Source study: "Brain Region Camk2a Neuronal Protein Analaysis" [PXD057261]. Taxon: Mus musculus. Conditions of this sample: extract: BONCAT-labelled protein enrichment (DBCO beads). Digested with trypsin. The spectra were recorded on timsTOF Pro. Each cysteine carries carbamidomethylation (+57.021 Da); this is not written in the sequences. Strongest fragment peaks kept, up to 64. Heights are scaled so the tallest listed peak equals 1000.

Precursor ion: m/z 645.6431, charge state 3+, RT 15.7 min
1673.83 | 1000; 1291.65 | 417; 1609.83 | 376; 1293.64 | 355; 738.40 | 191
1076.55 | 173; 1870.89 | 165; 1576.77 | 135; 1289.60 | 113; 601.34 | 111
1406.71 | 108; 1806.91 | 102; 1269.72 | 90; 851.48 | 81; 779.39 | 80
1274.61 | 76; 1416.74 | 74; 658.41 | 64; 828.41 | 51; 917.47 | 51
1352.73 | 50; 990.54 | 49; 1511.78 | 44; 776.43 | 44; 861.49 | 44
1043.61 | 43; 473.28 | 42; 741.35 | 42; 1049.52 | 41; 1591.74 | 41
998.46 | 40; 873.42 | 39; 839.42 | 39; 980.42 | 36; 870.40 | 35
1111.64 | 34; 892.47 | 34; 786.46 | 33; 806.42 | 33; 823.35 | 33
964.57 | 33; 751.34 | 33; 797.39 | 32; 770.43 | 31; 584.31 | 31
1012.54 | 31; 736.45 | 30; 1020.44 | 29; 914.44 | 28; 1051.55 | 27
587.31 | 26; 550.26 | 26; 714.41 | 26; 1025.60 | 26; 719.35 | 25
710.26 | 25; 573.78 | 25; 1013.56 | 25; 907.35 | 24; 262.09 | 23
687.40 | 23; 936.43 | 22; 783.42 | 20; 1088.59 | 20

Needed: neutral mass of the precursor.
Take the m/z, subtract 1.00728, multiply what remains by 3, and you get 1933.907 Da.

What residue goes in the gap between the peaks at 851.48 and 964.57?
The residue mass of leucine or isoleucine (L/I) is 113.08, which matches the gap of 113.09.

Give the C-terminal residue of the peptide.
It is arginine (R).

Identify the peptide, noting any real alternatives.
1. GGM(+15.99)PCM(+15.99)GTFLLHQGIQR (secure, 99%)

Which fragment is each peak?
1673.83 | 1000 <y14>; 1291.65 | 417 <?>; 1609.83 | 376 <y14-CH4SO>; 1293.64 | 355 <?>; 738.40 | 191 <y6>
1076.55 | 173 <?>; 1870.89 | 165 <?>; 1576.77 | 135 <y13>; 1289.60 | 113 <?>; 601.34 | 111 <y5>
1406.71 | 108 <?>; 1806.91 | 102 <?>; 1269.72 | 90 <?>; 851.48 | 81 <y7>; 779.39 | 80 <?>
1274.61 | 76 <?>; 1416.74 | 74 <y12>; 658.41 | 64 <?>; 828.41 | 51 <y14-H2O++>; 917.47 | 51 <?>
1352.73 | 50 <y12-CH4SO>; 990.54 | 49 <?>; 1511.78 | 44 <?>; 776.43 | 44 <?>; 861.49 | 44 <?>
1043.61 | 43 <?>; 473.28 | 42 <y4>; 741.35 | 42 <?>; 1049.52 | 41 <?>; 1591.74 | 41 <?>
998.46 | 40 <?>; 873.42 | 39 <?>; 839.42 | 39 <?>; 980.42 | 36 <?>; 870.40 | 35 <?>
1111.64 | 34 <y9>; 892.47 | 34 <?>; 786.46 | 33 <?>; 806.42 | 33 <?>; 823.35 | 33 <?>
964.57 | 33 <y8>; 751.34 | 33 <?>; 797.39 | 32 <?>; 770.43 | 31 <?>; 584.31 | 31 <y5-NH3>
1012.54 | 31 <?>; 736.45 | 30 <?>; 1020.44 | 29 <?>; 914.44 | 28 <?>; 1051.55 | 27 <?>
587.31 | 26 <?>; 550.26 | 26 <?>; 714.41 | 26 <?>; 1025.60 | 26 <?>; 719.35 | 25 <?>
710.26 | 25 <internal PCM(+15.99)GTF>; 573.78 | 25 <?>; 1013.56 | 25 <?>; 907.35 | 24 <?>; 262.09 | 23 <?>
687.40 | 23 <?>; 936.43 | 22 <?>; 783.42 | 20 <?>; 1088.59 | 20 <?>

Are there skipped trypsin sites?
Missed cleavages: none.

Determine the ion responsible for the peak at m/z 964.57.
The signal at m/z 964.57 is annotated y8: the last 8 residues (LLHQGIQR), charge 1+.

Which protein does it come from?
plus-end-directed kinesin ATPase (Kif1a, A0A087WQE8), residues 1260 to 1276.

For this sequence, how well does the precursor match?
The computed m/z is 645.6393; the error is therefore +5.9 ppm.